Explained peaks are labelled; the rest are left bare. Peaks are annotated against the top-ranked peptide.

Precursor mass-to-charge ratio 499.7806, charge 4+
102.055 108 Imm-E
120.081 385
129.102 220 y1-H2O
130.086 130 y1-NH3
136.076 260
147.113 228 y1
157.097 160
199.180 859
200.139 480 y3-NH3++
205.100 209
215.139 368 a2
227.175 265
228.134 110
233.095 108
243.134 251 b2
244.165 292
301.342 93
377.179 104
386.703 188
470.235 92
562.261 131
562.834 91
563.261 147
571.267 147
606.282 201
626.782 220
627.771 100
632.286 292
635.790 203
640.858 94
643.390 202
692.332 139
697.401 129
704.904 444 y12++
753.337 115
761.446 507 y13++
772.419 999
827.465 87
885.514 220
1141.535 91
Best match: LETMLGSAREEILHLRK - 90%
Mass error: -0.1 ppm

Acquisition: In terms of species, the sample is from Mus musculus. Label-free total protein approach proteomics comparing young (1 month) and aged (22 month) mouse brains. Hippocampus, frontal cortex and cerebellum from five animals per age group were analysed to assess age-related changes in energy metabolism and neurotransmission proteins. Experimental condition: strain: C57BL/10J; extract: SDS lysate, MED FASP LysC and trypsin digest. Protease used: trypsin. The peptide ions were fragmented by HCD; the mass spectrometer was Q Exactive HF.